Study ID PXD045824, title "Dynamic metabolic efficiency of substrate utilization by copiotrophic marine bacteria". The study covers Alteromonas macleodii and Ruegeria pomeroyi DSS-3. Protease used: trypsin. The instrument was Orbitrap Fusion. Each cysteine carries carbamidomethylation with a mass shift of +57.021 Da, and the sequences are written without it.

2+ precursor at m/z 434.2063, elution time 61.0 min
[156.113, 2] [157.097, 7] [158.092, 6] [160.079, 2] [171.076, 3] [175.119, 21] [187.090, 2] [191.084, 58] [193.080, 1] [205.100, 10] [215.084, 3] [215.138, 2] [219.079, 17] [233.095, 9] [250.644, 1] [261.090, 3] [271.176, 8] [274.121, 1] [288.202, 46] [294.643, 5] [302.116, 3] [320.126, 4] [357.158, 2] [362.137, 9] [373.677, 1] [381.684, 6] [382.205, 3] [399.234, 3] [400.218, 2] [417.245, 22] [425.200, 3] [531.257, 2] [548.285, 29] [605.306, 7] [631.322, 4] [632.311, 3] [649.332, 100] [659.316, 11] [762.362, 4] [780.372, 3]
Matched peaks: y5 at 649.332 | a2 at 191.084 | y2 at 288.202 | y4 at 548.285 | y3 at 417.245 | y1 at 175.119 | b2 at 219.079 | MT-CO internal at 205.100 | TME internal at 362.137 | MT internal at 233.095 | y2-NH3 at 271.176 | y6-H2O++ at 381.684 | y1-NH3 at 158.092 | y5-H2O at 631.322 | y6-H2O at 762.362 | b3 at 320.126 | y5-NH3 at 632.311 | MT-H2O internal at 215.084 | b3-H2O at 302.116 | y3-H2O at 399.234 | ME internal at 261.090 | y6 at 780.372 | prec-H2O++ at 425.200 | y3-NH3 at 400.218 | y4-NH3 at 531.257
Candidates, best first:
- SMTMEIR | 99%
Modifications: none
Chemical formula: C34H62N10O12S2
Theoretical neutral mass: 866.3990 Da
Explained intensity: 88%
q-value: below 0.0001
Protein match: Succinate dehydrogenase flavoprotein subunit (sdhA, Q5LXE8)
Measured neutral mass: 866.398 Da
Residues whose order the peaks leave open: none